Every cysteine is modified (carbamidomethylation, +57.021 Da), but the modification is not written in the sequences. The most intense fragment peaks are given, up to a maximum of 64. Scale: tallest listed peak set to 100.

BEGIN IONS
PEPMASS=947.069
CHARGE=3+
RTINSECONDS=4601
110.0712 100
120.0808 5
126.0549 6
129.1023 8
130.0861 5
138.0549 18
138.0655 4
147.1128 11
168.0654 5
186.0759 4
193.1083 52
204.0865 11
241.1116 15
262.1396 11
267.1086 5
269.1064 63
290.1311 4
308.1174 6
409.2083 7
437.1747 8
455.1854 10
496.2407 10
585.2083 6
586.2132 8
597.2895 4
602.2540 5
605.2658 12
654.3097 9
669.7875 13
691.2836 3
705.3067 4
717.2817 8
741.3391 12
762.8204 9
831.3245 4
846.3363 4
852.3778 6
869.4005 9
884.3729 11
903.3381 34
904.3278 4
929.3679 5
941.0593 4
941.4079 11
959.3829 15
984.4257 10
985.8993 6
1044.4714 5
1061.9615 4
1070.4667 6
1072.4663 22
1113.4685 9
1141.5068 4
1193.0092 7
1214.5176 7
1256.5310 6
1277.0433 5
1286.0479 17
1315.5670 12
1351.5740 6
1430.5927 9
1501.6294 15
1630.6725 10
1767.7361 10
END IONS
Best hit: HMWFDNQIHEADTTEDQSGTSFDK
Match probability: 99%
Other possibilities: none found
Calculated mass: 2838.1828 Da
Explained intensity: 73%
Protein: Sodium/potassium-transporting ATPase subunit alpha (ATP1A3, F1MR06)
Neutral mass: 2838.185 Da
Annotation: 110.0712 immonium H | 120.0808 immonium F | 129.1023 y1-18 | 130.0861 y1-17 | 147.1128 y1 | 241.1116 a2 | 262.1396 y2 | 267.1086 internal HE | 269.1064 b2 | 409.2083 y3 | 437.1747 b3-18 | 455.1854 b3 | 496.2407 y4 | 597.2895 y5 | 602.2540 b4 | 605.2658 b9^2 | 654.3097 y6 | 669.7875 b10^2 | 705.3067 b11^2 | 717.2817 b5 | 741.3391 y7 | 762.8204 b12^2 | 831.3245 b6 | 852.3778 y8-17 | 869.4005 y8 | 884.3729 y16^2 | 941.0593 precursor-18^3 | 959.3829 b7 | 984.4257 y9 | 985.8993 b16^2 | 1044.4714 a8 | 1061.9615 y19^2 | 1072.4663 b8 | 1113.4685 y10 | 1193.0092 y21^2 | 1214.5176 y11 | 1277.0433 y22-18^2 | 1286.0479 y22^2 | 1315.5670 y12 | 1351.5740 y23^2 | 1430.5927 y13 | 1501.6294 y14 | 1630.6725 y15 | 1767.7361 y16

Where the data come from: The sample originates from Bos taurus. Rod outer segments in LiP buffer, calmodulin titration, 5 min proteinase K or water, boiled, deoxycholate, TCEP/iodoacetamide, trypsin/Lys-C, C18 cleanup; Easy-nLC 1200 C18 120 min gradient, Orbitrap Exploris 480, 41-window DIA; pooled DDA for library. Experimental condition: material: rod outer segment membranes. The enzyme used for digestion was trypsin. The instrument in this experiment was Orbitrap Exploris 480; ions were fragmented by HCD.